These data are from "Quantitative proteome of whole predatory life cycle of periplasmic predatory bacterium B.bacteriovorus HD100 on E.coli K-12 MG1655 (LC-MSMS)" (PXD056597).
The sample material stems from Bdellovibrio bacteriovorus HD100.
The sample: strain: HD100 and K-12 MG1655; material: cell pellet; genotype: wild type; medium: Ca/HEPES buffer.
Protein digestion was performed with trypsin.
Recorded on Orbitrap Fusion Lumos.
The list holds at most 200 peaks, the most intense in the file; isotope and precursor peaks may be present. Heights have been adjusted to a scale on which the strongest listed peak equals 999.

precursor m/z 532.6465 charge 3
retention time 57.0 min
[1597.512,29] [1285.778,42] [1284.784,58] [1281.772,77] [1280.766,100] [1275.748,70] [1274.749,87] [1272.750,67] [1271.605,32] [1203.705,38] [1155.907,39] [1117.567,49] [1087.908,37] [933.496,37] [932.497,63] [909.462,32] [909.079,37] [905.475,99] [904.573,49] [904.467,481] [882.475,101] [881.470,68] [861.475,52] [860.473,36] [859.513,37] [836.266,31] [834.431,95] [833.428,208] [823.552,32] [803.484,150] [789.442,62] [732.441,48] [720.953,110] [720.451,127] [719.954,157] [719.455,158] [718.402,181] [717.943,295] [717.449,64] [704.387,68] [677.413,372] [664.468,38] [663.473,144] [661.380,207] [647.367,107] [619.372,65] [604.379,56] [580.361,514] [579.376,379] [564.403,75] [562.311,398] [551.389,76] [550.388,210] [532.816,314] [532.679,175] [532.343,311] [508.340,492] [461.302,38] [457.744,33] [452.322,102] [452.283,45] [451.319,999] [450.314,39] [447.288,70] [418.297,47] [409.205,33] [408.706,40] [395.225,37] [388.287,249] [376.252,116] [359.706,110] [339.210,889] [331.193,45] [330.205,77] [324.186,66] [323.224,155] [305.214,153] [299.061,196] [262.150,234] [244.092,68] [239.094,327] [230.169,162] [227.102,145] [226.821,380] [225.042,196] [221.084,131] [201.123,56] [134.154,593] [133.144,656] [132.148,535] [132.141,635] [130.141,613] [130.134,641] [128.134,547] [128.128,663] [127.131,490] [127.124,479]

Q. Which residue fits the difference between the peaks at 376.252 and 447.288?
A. The difference is 71.036, which corresponds to alanine (A), residue mass 71.037.

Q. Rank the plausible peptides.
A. [TMTpro]-AADVGADIAGK[TMTpro]
Chance of being right: 0.99

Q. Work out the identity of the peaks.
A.
  127.124 reporter
  127.131 reporter
  128.128 reporter
  128.134 reporter
  130.134 reporter
  130.141 reporter
  132.141 reporter
  132.148 reporter
  133.144 reporter
  134.154 reporter
  244.092 internal-GAD
  305.214 cleaved tag
  376.252 b(1)+
  447.288 b(2)+
  451.319 y(1)+
  452.322 y(1)+ isotope
  508.340 y(2)+
  562.311 b(3)+
  579.376 y(3)+
  661.380 b(4)+
  718.402 b(5)+
  789.442 b(6)+
  904.467 b(7)+
  905.475 b(7)+ isotope

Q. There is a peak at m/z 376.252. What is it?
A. m/z 376.252 is assigned as b(1)+, that is, the first residue (A), charge 1+.

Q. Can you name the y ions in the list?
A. y1, y2 and y3.

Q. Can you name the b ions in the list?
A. b1, b2, b3, b4, b5, b6 and b7.